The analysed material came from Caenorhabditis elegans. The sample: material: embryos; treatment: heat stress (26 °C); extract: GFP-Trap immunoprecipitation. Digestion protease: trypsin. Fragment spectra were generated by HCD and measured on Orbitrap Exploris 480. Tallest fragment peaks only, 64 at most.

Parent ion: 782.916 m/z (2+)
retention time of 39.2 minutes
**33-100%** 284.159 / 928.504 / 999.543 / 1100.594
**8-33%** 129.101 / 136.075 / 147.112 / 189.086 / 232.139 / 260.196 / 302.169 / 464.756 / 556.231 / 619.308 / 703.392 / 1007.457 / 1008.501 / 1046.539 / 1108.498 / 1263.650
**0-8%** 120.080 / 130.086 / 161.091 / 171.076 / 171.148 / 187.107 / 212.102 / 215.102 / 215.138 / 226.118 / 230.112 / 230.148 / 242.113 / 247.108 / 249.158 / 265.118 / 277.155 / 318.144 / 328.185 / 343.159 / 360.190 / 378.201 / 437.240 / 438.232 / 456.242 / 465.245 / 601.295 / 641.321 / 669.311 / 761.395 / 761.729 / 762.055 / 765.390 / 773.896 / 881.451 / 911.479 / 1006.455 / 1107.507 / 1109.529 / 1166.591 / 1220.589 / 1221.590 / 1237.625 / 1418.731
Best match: STLYTAPQTNDILK, secure
Modified residues: none | Elemental formula: C69H113N17O24 | Theoretical neutral mass: 1563.8144 Da | Backbone bonds with an ion: 8 of 13 | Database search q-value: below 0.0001 | Protein: Protein transport protein Sec24C (sec-24.1, Q19371) | Measured neutral mass: 1563.817 Da | Stretches of unproven order: S1-T2, P7-Q8, T9-I12
Assigned peaks:
129.10 → y(1)-H2O
130.09 → y(1)-NH3
136.08 → imm Y
147.11 → y(1)
161.09 → a(2)
171.08 → b(2)-H2O
189.09 → b(2)
212.10 → internal QT-H2O
215.14 → internal TL
226.12 → internal PQ
230.11 → internal QT
247.11 → internal YT-H2O
249.16 → internal LY-CO
260.20 → y(2)
265.12 → internal YT
277.16 → internal LY
284.16 → b(3)-H2O
302.17 → b(3)
343.16 → internal NDI
360.19 → internal TLY-H2O
378.20 → internal TLY
456.24 → y(8)-NH3++
464.76 → y(8)++
556.23 → internal PQTND
619.31 → b(6)-H2O
669.31 → internal PQTNDI
703.39 → y(6)
911.48 → y(8)-NH3
928.50 → y(8)
999.54 → y(9)
1100.59 → y(10)
1263.65 → y(11)